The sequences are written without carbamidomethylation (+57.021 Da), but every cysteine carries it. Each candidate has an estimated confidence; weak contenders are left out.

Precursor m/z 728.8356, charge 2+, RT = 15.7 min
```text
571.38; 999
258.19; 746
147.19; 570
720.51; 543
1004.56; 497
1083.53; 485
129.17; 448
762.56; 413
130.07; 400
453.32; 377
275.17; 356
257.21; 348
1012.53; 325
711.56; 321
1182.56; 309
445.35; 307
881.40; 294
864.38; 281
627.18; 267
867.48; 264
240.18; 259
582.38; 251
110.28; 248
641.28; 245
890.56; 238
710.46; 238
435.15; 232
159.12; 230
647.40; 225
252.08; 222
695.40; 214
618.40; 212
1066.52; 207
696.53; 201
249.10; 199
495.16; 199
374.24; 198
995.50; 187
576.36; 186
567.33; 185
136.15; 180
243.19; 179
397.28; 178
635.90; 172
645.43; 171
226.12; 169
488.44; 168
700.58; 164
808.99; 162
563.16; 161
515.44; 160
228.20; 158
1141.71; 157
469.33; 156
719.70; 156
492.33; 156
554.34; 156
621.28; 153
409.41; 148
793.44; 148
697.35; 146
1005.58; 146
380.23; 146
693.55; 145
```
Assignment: WEHNQDAMAVQK - 99%
Chemical formula: C62H93N19O20S | Mass error: +0.1 ppm | Explained intensity: 55% | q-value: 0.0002 | Source protein: Transaldolase (tal, P57194) | Position in protein: 282-293
Peak assignments: 571.38 y10++, 258.19 y2-NH3, 147.19 y1, 1004.56 y9, 1083.53 b9, 129.17 y1-H2O, 762.56 y7, 453.32 b3, 275.17 y2, 257.21 y2-H2O, 1012.53 b8, 1182.56 b10, 445.35 y4, 881.40 b7, 864.38 b7-NH3, 110.28 H immonium, 890.56 y8, 647.40 y6, 695.40 b5, 1066.52 b9-NH3, 374.24 y3, 995.50 b8-NH3, 576.36 y5, 567.33 b4, 635.90 y11++, 1141.71 y10, 793.44 b6-NH3, 1005.58 y9 isotope

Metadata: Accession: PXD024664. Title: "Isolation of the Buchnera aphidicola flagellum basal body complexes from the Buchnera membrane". Organism: Buchnera aphidicola str. APS (Acyrthosiphon pisum). Digestion: trypsin. Instrument used: Orbitrap Fusion. The fragment scans are low resolution (about ±0.5 m/z).